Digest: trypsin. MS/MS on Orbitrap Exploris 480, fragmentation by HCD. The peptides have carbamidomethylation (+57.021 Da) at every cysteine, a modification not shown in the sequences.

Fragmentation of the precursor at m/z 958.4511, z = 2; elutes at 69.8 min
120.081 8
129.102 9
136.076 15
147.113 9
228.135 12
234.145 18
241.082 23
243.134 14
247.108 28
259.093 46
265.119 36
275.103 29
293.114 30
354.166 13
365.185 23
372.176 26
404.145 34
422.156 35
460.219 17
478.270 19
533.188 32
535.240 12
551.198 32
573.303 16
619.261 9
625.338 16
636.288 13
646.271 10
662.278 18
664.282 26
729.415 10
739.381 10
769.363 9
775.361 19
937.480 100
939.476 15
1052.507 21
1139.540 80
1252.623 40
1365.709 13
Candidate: EYEELISDPTNFIMSK, almost certain
Mods: none; Chemical formula: C85H130N18O30S; Monoisotopic mass: 1914.8921 Da; Precursor mass error: -2.3 ppm; Explained intensity: 87%; Bonds covered: 13 of 15; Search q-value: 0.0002; Neutral mass: 1914.888 Da; Residues the ladder does not order: E1-Y2, P9-T10
Peak identities:
147.113 → y1
234.145 → y2
365.185 → y3
478.270 → y4
625.338 → y5
739.381 → y6
937.480 → y8
1052.507 → y9
1139.540 → y10
1252.623 → y11
1365.709 → y12
293.114 → b2
422.156 → b3
551.198 → b4
664.282 → b5
129.102 → y1-H2O
275.103 → b2-H2O
404.145 → b3-H2O
533.188 → b4-H2O
646.271 → b5-H2O
265.119 → a2
636.288 → a5
241.082 → internal-EE-H2O
243.134 → internal-EL
259.093 → internal-EE
354.166 → internal-EEL-H2O
372.176 → internal-EEL
460.219 → internal-PTNF
535.240 → internal-YEEL
573.303 → internal-PTNFI
120.081 → immonium F
136.076 → immonium Y